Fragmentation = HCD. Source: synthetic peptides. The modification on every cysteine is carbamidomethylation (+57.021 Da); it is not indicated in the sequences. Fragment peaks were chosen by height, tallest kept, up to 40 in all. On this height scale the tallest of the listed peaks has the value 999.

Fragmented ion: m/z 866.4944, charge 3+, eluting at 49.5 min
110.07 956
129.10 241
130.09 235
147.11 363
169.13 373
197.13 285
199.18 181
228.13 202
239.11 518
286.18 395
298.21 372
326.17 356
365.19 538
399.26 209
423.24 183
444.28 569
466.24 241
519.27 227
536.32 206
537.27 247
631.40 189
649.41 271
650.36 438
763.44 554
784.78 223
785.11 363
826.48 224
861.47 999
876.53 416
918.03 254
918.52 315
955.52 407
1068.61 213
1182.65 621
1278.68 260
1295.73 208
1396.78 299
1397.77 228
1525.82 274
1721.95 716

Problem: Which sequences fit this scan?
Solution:
  VQHTALLLPVETLNIERPEPSLK [99%]

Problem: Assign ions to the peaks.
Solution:
147.11: y1
444.28: y4
826.48: y7
955.52: y8
1068.61: y9
1182.65: y10
1295.73: y11
1396.78: y12
1525.82: y13
1721.95: y15
861.47: y15 2+
918.03: y16 2+
228.13: b2
365.19: b3
466.24: b4
537.27: b5
650.36: b6
763.44: b7
876.53: b8
129.10: y1-H2O
130.09: y1-NH3
519.27: b5-H2O
169.13: int. PV-CO
197.13: int. PV
239.11: int. HT
286.18: int. TAL
298.21: int. ALL
326.17: int. PVE
399.26: int. TALL
110.07: imm(H)
918.52: y16 2+ isotope

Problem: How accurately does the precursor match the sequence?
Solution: The error is +1.0 ppm relative to the theoretical m/z of 866.4936.

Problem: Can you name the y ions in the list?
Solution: y1, y4, y7, y8, y9, y10, y11, y12, y13, y15 and y16.

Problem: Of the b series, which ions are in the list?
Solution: b2, b3, b4, b5, b6, b7 and b8.